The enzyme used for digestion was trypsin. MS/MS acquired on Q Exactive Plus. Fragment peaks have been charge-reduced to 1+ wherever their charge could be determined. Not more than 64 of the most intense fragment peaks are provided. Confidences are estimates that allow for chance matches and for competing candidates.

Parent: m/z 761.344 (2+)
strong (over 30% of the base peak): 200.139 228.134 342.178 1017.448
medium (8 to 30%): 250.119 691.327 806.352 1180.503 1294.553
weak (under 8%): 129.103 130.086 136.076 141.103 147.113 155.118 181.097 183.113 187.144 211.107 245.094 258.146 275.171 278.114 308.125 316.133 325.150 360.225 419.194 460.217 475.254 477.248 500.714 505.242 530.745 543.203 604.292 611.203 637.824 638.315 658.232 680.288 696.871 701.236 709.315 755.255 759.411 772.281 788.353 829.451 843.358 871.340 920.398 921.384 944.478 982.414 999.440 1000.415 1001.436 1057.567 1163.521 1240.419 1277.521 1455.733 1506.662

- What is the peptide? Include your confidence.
  NINYPNDSEDNVK (99%)

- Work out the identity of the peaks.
  147.113: y1
360.225: y3
475.254: y4
604.292: y5
691.327: y6
806.352: y7
920.398: y8
1017.448: y9
1180.503: y10
1294.553: y11
228.134: b2
342.178: b3
505.242: b4
129.103: y1-18
130.086: y1-17
999.440: y9-18
1000.415: y9-17
500.714: y9-17^2
1277.521: y11-17
211.107: b2-17
325.150: b3-17
200.139: a2
477.248: a4
250.119: int(NY-28)
278.114: int(NY)
543.203: int(PNDSE)
658.232: int(PNDSED)
136.076: immonium Y

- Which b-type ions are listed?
  b2, b3 and b4.

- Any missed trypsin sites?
  Zero missed sites.

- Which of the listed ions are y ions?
  y1, y3, y4, y5, y6, y7, y8, y9, y10 and y11.